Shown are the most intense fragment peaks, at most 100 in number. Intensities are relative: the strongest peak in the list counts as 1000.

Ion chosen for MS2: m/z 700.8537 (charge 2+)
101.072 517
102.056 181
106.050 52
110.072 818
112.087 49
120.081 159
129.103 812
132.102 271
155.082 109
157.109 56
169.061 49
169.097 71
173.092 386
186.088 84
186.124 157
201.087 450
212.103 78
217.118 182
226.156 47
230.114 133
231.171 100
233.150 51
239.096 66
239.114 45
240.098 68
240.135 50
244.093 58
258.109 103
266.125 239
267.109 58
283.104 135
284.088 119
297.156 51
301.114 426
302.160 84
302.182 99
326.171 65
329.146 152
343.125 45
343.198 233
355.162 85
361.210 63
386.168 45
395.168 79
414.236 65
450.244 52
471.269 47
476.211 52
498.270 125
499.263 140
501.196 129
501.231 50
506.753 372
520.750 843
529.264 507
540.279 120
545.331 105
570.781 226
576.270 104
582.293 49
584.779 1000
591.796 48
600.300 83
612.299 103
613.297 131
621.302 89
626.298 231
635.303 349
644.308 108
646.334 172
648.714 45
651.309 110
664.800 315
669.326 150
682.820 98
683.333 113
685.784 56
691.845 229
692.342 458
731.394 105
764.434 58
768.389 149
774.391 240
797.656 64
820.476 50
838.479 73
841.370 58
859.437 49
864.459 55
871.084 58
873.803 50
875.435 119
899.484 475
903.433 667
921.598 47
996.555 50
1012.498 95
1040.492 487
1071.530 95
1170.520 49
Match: RENVFQEHQTL (0.99)
Mods: none
Chemical formula: C60H93N19O20
Mass error: +6.0 ppm
Share of listed intensity explained: 45%
Bonds covered: 7 of 10
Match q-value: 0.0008
Protein match: Src substrate cortactin (CTTN, Q14247)
Taxon: Homo sapiens
Precursor neutral mass: 1399.693 Da
Explained peaks: 132.102 y1; 233.150 y2; 361.210 y3; 498.270 y4; 499.263 b4; 646.334 b5; 774.391 b6; 903.433 b7; 1040.492 b8; 520.750 b8 2+; 584.779 b9 2+; 635.303 b10 2+; 343.198 y3-H2O; 576.270 b9-NH3 2+; 626.298 b10-H2O 2+; 471.269 a4; 875.435 a7; 1012.498 a8; 691.845 prec-H2O 2+; 692.342 prec-NH3 2+; 395.168 internal QEH; 101.072 imm Q; 102.056 imm E; 110.072 imm H; 112.087 imm R-NH3; 120.081 imm F

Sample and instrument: In terms of species, the sample is from Homo sapiens. The sample: strain: HAP1; material: cultured cells; extract: HLA class I immunopeptides (W6/32 immunoprecipitation). The peptides were measured without protease digestion. Which instrument and fragmentation? Q Exactive HF and HCD.